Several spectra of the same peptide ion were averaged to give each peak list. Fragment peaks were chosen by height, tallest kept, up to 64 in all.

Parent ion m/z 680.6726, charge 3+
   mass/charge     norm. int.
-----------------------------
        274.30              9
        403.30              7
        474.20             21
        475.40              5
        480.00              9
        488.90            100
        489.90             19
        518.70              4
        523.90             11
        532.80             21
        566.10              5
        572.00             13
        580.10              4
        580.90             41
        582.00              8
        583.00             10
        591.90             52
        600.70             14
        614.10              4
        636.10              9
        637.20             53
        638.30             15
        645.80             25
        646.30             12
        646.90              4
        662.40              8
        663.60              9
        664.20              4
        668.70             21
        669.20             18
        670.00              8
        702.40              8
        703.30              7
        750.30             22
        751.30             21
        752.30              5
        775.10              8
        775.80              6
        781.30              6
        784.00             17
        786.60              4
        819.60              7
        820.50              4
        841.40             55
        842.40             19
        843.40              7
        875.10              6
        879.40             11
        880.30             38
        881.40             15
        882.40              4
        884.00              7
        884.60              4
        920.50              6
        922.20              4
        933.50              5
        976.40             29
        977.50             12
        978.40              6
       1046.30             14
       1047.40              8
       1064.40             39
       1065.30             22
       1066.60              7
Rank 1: VTLNHGEEPSPELYAEVR 99%
Modified residues: none | Formula: C89H138N24O31 | Calculated monoisotopic mass: 2038.9960 Da | Explained intensity: 49% | Bond coverage: 9 of 17 | Order not fixed by the main ion series: V1-T2, L3-E8, P9-S10, A15-E16
Ion assignments:
- y4, 474.20
- y4 M+1, 475.40
- y8²⁺ or b9²⁺, 488.90
- y10²⁺, 580.90
- y5, 637.20
- y5 M+1, 638.30
- b12²⁺, 646.30
- b13²⁺, 702.40
- y6, 750.30
- b14²⁺, 784.00
- y7, 879.40
- b8, 880.30
- b8 M+1, 881.40
- b16²⁺, 884.00
- y16²⁺, 920.50
- b17²⁺, 933.50
- y8, 976.40
- y8 M+1, 977.50
- b10, 1064.40
- b10 M+1, 1065.30

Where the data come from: Sample origin: Escherichia coli. Fragmentation type: CID. Expect fragment mass errors of up to 0.5 m/z.